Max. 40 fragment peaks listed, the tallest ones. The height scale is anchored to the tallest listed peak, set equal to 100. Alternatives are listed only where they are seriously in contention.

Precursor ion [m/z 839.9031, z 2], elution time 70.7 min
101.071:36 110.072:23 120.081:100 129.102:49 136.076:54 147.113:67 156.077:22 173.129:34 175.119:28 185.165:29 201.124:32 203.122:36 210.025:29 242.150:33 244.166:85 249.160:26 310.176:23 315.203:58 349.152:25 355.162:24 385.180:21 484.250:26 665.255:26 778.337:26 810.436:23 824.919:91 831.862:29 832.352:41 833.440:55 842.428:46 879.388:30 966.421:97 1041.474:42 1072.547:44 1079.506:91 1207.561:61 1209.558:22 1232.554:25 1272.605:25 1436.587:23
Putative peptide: GDVSLQLSTLEMDDR - confident
Modified residues: none | Elemental formula: C68H115N19O28S | Calculated monoisotopic mass: 1677.7880 Da | Intensity explained: 24% | Source protein: V-set and immunoglobulin domain-containing protein 4 (VSIG4, Q9Y279) | Species: Homo sapiens | Neutral mass: 1677.792 Da | Termini: one end was not made by the enzyme
Peak assignments:
101.071 36 imm(Q)
110.072 23 n/a
120.081 100 n/a
129.102 49 n/a
136.076 54 n/a
147.113 67 n/a
156.077 22 n/a
173.129 34 n/a
175.119 28 y1
185.165 29 n/a
201.124 32 n/a
203.122 36 n/a
210.025 29 n/a
242.150 33 n/a
244.166 85 n/a
249.160 26 n/a
310.176 23 n/a
315.203 58 n/a
349.152 25 n/a
355.162 24 n/a
385.180 21 n/a
484.250 26 n/a
665.255 26 y5
778.337 26 y6
810.436 23 n/a
824.919 91 n/a
831.862 29 n/a
832.352 41 n/a
833.440 55 n/a
842.428 46 n/a
879.388 30 y7
966.421 97 y8
1041.474 42 n/a
1072.547 44 n/a
1079.506 91 y9
1207.561 61 y10
1209.558 22 n/a
1232.554 25 n/a
1272.605 25 n/a
1436.587 23 n/a

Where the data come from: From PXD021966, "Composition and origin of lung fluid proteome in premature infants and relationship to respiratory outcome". The sample was prepared from Homo sapiens. Sample conditions: material: tracheal aspirate; clinical group: intubated premature infant with lung injury. Protein digestion was performed with trypsin. For these measurements the instrument was Q Exactive and fragmentation was done by HCD.